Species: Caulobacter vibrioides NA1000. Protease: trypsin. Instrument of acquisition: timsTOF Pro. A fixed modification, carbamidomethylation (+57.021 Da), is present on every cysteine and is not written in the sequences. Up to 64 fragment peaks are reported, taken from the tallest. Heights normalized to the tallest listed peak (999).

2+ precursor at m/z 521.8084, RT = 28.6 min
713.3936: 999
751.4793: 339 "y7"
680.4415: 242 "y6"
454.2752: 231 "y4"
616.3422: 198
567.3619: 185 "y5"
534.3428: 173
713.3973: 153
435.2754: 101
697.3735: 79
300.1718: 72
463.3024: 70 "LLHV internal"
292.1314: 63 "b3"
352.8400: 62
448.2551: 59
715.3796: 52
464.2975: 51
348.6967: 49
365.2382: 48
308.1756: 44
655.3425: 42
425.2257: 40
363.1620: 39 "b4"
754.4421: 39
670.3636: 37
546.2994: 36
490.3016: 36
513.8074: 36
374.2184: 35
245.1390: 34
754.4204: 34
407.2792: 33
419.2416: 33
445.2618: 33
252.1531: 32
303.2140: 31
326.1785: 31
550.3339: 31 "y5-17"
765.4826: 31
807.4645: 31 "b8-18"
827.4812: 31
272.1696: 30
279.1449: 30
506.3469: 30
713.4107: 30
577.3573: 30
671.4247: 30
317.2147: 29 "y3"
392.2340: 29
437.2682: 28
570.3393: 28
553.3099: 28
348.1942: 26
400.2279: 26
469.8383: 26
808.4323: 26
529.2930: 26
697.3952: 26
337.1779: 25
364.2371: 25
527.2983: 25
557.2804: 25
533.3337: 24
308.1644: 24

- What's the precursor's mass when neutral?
  1041.602 Da, found by subtracting 1.00728 from the m/z and multiplying the difference by 2.

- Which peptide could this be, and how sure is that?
  AGYALLHVAK (0.99)

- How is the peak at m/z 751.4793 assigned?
  m/z 751.4793 is labelled y7, which refers to the last 7 residues (ALLHVAK), charge 1+.

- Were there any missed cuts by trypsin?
  The peptide contains none.